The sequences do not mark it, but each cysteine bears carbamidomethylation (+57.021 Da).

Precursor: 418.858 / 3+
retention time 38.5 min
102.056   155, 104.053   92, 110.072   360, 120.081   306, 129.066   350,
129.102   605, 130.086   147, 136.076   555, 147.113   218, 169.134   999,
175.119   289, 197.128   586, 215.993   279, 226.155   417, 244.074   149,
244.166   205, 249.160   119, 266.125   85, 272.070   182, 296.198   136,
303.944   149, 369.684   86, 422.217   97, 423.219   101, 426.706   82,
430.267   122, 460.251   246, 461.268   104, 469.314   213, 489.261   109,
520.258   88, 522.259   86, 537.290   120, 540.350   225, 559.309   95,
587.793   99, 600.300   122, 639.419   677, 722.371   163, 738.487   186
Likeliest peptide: ECLNYQHYK (fair, 75%)
Precursor neutral mass: 1253.552 Da
Identified fragments: 129.102: y1-H2O, 136.076: imm Y, 110.072: imm H, 147.113: y1, 272.070: b2-H2O, 102.056: a1, 130.086: y1-NH3, 369.684: y5 2+, 426.706: y6 2+

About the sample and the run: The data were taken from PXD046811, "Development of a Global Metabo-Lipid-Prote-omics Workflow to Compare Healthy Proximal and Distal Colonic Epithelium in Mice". The biological material was derived from Mus musculus. Recorded for this sample: genotype: wild type; health: healthy. Digestion protease: trypsin. Setup: Q Exactive HF-X, HCD.